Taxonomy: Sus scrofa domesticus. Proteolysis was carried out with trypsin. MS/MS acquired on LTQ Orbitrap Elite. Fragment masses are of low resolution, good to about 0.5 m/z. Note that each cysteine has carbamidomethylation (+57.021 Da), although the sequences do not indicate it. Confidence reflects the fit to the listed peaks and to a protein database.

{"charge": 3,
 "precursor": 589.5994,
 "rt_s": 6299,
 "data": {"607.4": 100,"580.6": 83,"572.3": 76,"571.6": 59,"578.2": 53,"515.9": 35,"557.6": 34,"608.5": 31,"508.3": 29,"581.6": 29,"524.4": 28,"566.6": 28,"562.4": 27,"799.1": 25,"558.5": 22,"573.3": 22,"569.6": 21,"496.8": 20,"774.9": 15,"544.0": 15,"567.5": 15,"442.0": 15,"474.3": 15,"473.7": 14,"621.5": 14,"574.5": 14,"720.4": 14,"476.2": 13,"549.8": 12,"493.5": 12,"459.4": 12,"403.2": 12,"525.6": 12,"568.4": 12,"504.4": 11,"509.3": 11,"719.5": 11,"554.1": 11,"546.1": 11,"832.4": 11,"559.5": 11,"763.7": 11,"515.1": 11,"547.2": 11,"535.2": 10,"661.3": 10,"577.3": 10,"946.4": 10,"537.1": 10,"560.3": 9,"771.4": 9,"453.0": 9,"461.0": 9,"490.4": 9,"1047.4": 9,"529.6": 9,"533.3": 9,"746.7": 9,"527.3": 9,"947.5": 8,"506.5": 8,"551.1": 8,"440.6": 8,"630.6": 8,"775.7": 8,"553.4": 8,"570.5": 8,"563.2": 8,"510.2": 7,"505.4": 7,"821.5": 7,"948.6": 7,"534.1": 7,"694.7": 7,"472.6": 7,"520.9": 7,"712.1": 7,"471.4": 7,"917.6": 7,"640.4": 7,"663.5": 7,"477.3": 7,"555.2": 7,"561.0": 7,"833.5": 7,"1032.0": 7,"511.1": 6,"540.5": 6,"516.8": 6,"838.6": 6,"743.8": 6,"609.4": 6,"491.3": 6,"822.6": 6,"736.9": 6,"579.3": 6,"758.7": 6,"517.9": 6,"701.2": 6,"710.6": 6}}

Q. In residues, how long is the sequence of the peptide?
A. It contains 15 residues.

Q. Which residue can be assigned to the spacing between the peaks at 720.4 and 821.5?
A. Gap: 101.1 | Match: threonine (T) | Residue mass: 101.0

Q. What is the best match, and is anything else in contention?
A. FDM(ox)HGDINTIVCNSK [85%]; else FDMH(ox)GDINTIVCNSK [15%]
Localization is not certain.

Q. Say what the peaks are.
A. 473.7: b8++, 508.3: y4, 509.3: y4 M+1, 524.4: b9++, 580.6: b10++, 607.4: y5, 608.5: y5 M+1, 630.6: b11++, 720.4: y6, 821.5: y7, 832.4: b7, 833.5: b7 M+1, 946.4: b8, 1047.4: b9